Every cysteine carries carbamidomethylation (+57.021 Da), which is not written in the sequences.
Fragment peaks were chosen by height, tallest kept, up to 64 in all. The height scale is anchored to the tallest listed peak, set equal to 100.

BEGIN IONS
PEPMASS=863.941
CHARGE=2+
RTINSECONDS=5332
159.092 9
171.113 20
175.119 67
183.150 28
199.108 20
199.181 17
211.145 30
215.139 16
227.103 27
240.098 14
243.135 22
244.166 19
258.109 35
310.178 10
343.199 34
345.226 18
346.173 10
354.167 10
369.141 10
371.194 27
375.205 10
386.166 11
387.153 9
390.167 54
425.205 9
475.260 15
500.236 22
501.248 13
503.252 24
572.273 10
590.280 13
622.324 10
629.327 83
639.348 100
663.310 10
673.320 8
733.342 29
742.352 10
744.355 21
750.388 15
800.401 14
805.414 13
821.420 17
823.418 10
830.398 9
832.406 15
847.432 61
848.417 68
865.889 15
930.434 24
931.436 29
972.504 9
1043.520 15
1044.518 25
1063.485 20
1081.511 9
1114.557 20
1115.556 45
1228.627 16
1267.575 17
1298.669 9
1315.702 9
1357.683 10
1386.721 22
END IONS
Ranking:
1) LEQEIALWDPSSNPK [0.99]
Formula: C77H119N19O26
Share of listed intensity explained: 25%
Bond coverage: 9 of 14
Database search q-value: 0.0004
Protein's organism: Bombyx mori
Precursor neutral mass: 1725.867 Da
Fragment matches:
y2	244.166
y6	629.327
y7	744.355
y8	930.434
y9	1043.520
y10	1114.557
b2	243.135
b3	371.194
b4	500.236
b3-NH3	354.167
a2	215.139
a3	343.199
internal EQE-H2O	369.141
internal PSSN	386.166
internal EQE	387.153
immonium W	159.092

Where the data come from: organism=Bombyx mori. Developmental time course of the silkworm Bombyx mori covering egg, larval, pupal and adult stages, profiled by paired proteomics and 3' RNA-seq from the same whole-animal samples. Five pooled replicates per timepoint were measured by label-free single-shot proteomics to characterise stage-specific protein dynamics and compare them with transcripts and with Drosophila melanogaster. Conditions of this sample: material: whole animal; time: pupa, day 3 post-pupation; stage: pupa. Peptides were produced with trypsin as the protease. These are HCD spectra acquired on Orbitrap Exploris 480.